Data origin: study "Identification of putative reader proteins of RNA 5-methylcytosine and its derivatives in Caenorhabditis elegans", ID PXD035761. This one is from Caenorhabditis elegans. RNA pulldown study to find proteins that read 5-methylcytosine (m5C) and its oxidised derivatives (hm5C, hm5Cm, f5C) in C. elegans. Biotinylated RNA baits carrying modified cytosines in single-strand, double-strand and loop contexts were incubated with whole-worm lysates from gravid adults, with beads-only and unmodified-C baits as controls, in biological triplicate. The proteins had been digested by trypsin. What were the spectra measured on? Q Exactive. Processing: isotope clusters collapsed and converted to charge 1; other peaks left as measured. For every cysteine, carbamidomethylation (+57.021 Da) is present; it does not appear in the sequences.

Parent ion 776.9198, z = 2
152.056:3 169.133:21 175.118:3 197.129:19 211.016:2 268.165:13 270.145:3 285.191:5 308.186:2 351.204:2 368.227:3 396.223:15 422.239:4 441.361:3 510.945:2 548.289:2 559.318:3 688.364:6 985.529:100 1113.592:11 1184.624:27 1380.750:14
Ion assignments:
  169.133 int PV-CO
  175.118 y1
  197.129 int PV
  268.165 int APV
  270.145 b3
  351.204 b4-H2O
  396.223 int PVAQ
  422.239 b5-H2O
  548.289 y10-H2O 2+
  559.318 y5
  688.364 y6
  985.529 y9
  1113.592 y10
  1184.624 y11
  1380.750 y13
Match: TAPVAQPTVELSPSR
Match probability: 0.99
Modified residues: none
Monoisotopic mass: 1551.8257 Da
Share of listed intensity explained: 93%
Backbone bonds with an ion: 8 of 14
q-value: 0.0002
Species: Caenorhabditis elegans